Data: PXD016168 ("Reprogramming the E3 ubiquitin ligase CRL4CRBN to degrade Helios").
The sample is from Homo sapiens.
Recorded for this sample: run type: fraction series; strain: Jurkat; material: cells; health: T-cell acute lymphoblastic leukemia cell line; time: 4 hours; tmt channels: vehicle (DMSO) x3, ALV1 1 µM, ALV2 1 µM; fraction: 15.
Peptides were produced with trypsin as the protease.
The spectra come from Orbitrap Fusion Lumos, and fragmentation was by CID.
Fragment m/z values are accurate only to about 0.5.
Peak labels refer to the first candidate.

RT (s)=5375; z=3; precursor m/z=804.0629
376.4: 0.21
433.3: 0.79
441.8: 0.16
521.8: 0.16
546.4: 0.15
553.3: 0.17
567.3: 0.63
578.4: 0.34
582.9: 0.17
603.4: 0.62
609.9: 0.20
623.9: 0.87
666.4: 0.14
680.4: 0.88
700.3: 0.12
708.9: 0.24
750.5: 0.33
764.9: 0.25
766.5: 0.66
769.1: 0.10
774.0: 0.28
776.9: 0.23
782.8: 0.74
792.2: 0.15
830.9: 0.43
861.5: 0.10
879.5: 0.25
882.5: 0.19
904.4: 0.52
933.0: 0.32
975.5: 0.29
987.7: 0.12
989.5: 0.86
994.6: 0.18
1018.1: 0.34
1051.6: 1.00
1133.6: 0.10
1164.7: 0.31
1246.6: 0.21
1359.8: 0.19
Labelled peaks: y1 376.4 | y2 433.3 | y3 546.4 | y4 603.4 | y5 750.5 | y6 879.5 | y7 994.6 | y8 1051.6 | y9 1164.7 | y9++ 582.9 | b7 1133.6 | b7++ 567.3 | b8 1246.6 | b8++ 623.9 | b9 1359.8 | b9++ 680.4 | b10++ 708.9 | b11++ 766.5 | b12++ 830.9 | b13++ 904.4 | b14++ 933.0 | b15++ 989.5 | b16++ 1018.1 | y6-H2O 861.5
Rank 1: (+229.16)-FHC(+57.02)QNGC(+57.02)ILGDEM(+15.99)GLGK(+229.16)
Certainty: 99%
Close rivals: nothing close
Theoretical neutral mass: 2409.1645 Da | Precursor mass error: +1.0 ppm | Share of listed intensity explained: 74% | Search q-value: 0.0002 | Protein match: Chromodomain-helicase-DNA-binding protein 1-like (CHD1L, Q86WJ1) | Protein positions: 61-77 | Organism: Homo sapiens | Observed mass: 2409.167 Da